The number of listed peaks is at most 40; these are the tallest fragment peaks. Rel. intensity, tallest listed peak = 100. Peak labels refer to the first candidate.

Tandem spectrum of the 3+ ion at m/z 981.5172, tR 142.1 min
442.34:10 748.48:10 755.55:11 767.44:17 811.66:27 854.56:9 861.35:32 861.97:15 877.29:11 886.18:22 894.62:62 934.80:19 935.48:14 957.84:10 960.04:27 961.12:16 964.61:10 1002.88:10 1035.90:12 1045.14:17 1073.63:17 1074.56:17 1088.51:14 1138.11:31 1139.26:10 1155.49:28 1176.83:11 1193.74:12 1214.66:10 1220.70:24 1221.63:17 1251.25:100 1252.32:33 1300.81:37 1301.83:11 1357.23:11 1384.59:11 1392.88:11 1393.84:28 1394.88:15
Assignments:
m/z 1251.25: y21++
m/z 894.62: y15++
m/z 1300.81: y22++
m/z 1138.11: y19++
m/z 1155.49: b8
m/z 1045.14: y17++
m/z 767.44: y7
m/z 1088.51: b16++
m/z 1193.74: b18++ or y20-H2O++
m/z 1384.59: b22++
m/z 442.34: b2
m/z 854.56: b6
Suggested sequence: [TMT6plex]-IVPEGEWDQFMESLREPLPATLR - 90%
Formula: C130[13C]4H209N32[15N]O39S
Explained intensity: 43%
Bonds covered: 7 of 22

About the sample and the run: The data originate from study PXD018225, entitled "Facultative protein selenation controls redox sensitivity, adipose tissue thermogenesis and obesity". The sample was sourced from Mus musculus. Peptides were produced with trypsin as the protease. Note that the data were acquired on LTQ Orbitrap Velos with CID fragmentation. Low-resolution MS/MS; allow 0.5 m/z on fragment masses.